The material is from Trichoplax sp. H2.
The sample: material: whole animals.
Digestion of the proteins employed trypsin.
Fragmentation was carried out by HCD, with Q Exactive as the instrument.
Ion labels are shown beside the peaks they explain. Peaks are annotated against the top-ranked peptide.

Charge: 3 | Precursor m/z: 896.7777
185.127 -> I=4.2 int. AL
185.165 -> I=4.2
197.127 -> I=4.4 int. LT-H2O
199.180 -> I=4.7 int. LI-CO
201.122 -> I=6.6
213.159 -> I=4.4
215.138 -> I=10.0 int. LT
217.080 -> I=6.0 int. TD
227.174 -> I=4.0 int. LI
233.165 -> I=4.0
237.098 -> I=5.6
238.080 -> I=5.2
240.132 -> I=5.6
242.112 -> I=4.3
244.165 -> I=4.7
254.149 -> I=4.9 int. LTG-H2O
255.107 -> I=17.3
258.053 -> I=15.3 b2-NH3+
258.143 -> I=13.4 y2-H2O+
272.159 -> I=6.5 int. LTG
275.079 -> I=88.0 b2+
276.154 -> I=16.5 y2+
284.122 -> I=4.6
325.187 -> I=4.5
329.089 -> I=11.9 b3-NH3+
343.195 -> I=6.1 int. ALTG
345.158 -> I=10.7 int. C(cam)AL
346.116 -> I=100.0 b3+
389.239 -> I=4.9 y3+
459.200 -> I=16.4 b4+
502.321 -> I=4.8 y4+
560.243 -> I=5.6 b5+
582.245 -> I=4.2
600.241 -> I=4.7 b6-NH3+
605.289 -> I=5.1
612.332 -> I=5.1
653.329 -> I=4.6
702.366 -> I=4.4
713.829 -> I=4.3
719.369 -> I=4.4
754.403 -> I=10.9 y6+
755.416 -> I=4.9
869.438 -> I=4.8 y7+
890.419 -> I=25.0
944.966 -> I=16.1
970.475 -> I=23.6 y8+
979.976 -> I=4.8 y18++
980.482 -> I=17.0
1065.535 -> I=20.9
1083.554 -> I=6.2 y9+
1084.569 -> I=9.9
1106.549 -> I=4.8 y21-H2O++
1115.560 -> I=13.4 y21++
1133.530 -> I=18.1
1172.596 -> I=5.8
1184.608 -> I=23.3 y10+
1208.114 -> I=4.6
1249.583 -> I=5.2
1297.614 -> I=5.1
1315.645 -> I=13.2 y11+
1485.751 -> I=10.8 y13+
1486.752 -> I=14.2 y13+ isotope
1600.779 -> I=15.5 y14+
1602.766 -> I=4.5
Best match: NC(cam)ALTGIATSVDGLMTITDHDLIEK
Reliability: 99%
PTMs: carbamidomethylation on C2; Formula: C113H190N30O41S2; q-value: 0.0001; From protein: Ubiquitin-activating enzyme E1 C-terminal domain-containing protein (TRIADDRAFT_54436, B3RS11); Order taken from the database: N1-C2, G6-I7, A8-V11, G13-L14, H20-D21, E24-K25